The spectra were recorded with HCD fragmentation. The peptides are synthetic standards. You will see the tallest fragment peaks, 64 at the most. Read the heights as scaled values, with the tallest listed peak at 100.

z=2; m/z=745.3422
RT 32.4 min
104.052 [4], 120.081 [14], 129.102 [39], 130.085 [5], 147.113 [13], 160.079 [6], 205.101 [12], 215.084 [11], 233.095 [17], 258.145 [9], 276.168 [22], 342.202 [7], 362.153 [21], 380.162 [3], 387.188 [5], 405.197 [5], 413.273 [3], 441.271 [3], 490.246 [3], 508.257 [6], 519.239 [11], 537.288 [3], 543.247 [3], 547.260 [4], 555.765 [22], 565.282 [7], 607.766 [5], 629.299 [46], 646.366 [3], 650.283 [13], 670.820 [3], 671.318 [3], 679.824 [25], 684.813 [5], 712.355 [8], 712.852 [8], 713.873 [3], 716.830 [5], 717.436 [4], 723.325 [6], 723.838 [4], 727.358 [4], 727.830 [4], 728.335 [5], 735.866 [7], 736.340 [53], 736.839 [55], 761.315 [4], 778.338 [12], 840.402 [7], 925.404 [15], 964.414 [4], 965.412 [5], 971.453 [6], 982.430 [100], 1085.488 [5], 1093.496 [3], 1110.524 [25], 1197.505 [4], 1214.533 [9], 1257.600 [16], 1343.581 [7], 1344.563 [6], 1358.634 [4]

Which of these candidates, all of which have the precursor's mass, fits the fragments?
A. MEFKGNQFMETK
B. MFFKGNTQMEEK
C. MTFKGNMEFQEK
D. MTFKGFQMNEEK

D
The matched b and y ions number 5 for A, 9 for B, 16 for C and 25 for D.

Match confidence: high, 99%
Labelled peaks: 104.052 = Imm-M, 120.081 = Imm-F, 129.102 = y1-H2O, 130.085 = y1-NH3, 147.113 = y1, 205.101 = a2, 215.084 = b2-H2O, 233.095 = b2, 258.145 = y2-H2O, 362.153 = b3-H2O, 380.162 = b3, 387.188 = y3-H2O, 405.197 = y3, 490.246 = b4-H2O, 508.257 = b4, 519.239 = y4, 537.288 = a5, 543.247 = b9++, 555.765 = y9++, 565.282 = b5, 607.766 = b10++, 629.299 = y10++, 650.283 = y5, 670.820 = y11-H2O++, 671.318 = y11-NH3++, 679.824 = y11++, 712.355 = b6, 736.340 = p-H2O++, 736.839 = p-NH3++, 761.315 = y6-NH3, 778.338 = y6, 840.402 = b7, 925.404 = y7, 964.414 = y8-H2O, 965.412 = y8-NH3, 971.453 = b8, 982.430 = y8, 1085.488 = b9, 1093.496 = y9-NH3, 1110.524 = y9, 1197.505 = b10-NH3, 1214.533 = b10, 1257.600 = y10, 1343.581 = b11, 1358.634 = y11